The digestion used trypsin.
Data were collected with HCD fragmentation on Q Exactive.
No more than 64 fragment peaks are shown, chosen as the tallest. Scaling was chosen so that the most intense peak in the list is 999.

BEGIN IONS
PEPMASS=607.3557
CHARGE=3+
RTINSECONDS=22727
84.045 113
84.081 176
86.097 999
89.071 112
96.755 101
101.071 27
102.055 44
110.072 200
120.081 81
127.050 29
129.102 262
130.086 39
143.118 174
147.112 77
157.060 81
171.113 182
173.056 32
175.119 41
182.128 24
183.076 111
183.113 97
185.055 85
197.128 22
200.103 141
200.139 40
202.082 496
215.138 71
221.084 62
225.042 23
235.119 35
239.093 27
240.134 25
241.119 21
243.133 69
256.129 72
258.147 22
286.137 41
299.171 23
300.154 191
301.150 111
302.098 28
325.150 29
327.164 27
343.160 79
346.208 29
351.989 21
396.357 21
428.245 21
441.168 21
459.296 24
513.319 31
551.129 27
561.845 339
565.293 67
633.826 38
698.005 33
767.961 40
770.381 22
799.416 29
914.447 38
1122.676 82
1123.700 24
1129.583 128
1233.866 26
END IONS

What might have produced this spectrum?
GDLGIEIPPEKVIIAQK
Estimated confidence: very high
Other candidates: -

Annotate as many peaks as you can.
  84.045 E-H2O immonium
  84.081 K-NH3 immonium
  86.097 L/I immonium
  101.071 Q immonium
  102.055 E immonium
  129.102 y1-H2O
  130.086 y1-NH3
  147.112 y1
  173.056 b2
  258.147 a3
  286.137 b3
  300.154 internal GIE
  325.150 b4-H2O
  343.160 b4
  346.208 y3
  459.296 y4
  513.319 y9 2+
  561.845 y10 2+
  767.961 y14 2+
  1122.676 y10

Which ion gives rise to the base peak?
The peak at m/z 86.097 is the ion L/I immonium, which here means the immonium ion of leucine or isoleucine.